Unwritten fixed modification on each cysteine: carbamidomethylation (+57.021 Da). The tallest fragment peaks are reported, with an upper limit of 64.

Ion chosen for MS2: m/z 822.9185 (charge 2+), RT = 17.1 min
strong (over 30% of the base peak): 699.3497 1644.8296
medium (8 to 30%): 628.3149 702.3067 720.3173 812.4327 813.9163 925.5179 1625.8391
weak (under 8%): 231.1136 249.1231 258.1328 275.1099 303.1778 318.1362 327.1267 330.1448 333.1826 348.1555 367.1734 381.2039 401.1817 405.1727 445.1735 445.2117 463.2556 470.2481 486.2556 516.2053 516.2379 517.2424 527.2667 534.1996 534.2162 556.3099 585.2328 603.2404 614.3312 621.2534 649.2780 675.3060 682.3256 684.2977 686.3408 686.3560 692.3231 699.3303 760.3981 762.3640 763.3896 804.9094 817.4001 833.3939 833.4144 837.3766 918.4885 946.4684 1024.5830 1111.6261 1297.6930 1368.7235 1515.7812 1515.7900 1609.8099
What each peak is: 333.18 (y3), 470.25 (y4), 527.27 (y5), 628.31 (y6), 699.35 (y7), 812.43 (y8), 925.52 (y9), 463.26 (y9++), 1024.58 (y10), 1111.63 (y11), 556.31 (y11++), 1297.69 (y13), 1368.72 (y14), 1515.79 (y15), 348.16 (b3), 534.22 (b5), 621.25 (b6), 720.32 (b7), 833.39 (b8), 682.33 (y7-NH3), 330.14 (b3-H2O), 401.18 (b4-H2O), 516.21 (b5-H2O), 603.24 (b6-H2O), 702.31 (b7-H2O), 249.12 (a2), 692.32 (a7), 813.92 (parent-H2O++), 1644.83 (parent), 367.17 (ATGH internal), 405.17 (FAAD internal)
Candidate: EFAADSVLLATGHSAR
ID confidence: secure
Mods: none
Error: -2.6 ppm
Matched intensity: 77%
From protein: FAD dependent oxidoreductase (Amuc_0116, B2ULR7)
Position in protein: 244-259
Taxon: Akkermansia muciniphila
Measured neutral mass: 1643.822 Da

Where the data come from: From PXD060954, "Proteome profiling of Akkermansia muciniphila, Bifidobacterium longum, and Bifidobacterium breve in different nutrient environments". The sample comes from Akkermansia muciniphila ATCC BAA-835. Sample details: strain: ATCC BAA-835; treatment: monoculture; medium: BHI base medium; material: cell pellet; time: 24 h. Peptides were generated by digestion with trypsin. Spectra from timsTOF Pro.